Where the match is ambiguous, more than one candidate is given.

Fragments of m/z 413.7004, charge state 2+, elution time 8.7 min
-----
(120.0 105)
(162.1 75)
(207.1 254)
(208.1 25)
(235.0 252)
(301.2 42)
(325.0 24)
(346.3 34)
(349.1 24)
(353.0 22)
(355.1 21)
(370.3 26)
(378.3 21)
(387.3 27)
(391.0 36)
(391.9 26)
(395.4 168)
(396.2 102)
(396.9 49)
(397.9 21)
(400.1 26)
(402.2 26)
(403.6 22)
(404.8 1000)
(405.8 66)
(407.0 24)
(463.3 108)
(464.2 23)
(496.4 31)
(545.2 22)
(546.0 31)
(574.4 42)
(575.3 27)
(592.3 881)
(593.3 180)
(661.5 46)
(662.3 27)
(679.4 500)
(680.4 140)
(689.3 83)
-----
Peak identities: 349.1: y3 | 463.3: y4 | 592.3: y5 | 679.4: y6 | 235.0: b2 | 574.4: y5-18 | 346.3: b3-18 | 207.1: a2 | 404.8: parent-18(2+) | 464.2: y4 isotope | 593.3: y5 isotope
Plausible peptides:
  FSENTTK (near certain)
Molecular formula: C35H55N9O14 | Precursor error: -0.7 ppm | Intensity explained: 71% | Bonds covered: 4 of 6 | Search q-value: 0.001 | Precursor neutral mass: 825.386 Da | Order taken from the database: T5-K7

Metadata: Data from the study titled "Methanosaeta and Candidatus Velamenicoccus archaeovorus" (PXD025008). Digestion of the proteins employed trypsin. Data were collected with CID fragmentation on LTQ Orbitrap Velos. The fragment scans are low resolution (about ±0.5 m/z).